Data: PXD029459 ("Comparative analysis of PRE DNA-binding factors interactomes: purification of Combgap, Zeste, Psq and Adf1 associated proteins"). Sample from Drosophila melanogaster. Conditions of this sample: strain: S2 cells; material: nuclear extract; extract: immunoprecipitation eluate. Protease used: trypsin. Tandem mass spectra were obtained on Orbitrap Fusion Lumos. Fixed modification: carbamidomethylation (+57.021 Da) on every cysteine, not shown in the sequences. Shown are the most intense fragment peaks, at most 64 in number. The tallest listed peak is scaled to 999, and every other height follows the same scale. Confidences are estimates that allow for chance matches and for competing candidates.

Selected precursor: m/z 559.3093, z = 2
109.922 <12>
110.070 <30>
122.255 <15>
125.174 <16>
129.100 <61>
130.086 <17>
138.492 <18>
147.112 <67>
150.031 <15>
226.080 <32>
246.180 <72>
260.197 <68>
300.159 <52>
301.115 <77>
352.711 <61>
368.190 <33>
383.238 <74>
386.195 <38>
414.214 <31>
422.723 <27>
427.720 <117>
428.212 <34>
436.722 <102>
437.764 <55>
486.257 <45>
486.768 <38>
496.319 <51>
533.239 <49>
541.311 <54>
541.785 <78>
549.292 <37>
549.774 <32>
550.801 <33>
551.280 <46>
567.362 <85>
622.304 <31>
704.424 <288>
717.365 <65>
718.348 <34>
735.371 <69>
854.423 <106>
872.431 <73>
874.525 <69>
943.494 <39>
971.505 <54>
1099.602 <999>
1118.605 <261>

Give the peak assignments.
mz,ion
147.112,y1
246.180,y2
383.238,y3
496.319,y4
567.362,y5
704.424,y6
352.711,y6 2+
874.525,y8
437.764,y8 2+
301.115,b3
622.304,b6
735.371,b7
368.190,b7 2+
872.431,b8
436.722,b8 2+
971.505,b9
486.257,b9 2+
129.100,y1-H2O
130.086,y1-NH3
226.080,b2-H2O
533.239,b5-H2O
717.365,b7-H2O
718.348,b7-NH3
854.423,b8-H2O
427.720,b8-H2O 2+
428.212,b8-NH3 2+
550.801,precursor-NH3 2+
110.070,Imm-H

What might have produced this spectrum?
ENGIHAIHVK (prob. 0.99)

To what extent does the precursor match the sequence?
Using the theoretical m/z of 559.3093, one obtains an error of 0.0 ppm.

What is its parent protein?
Filamin-A (cher, Q9VEN1), residues 1962 to 1971; it is shared, with other genes numbering 2.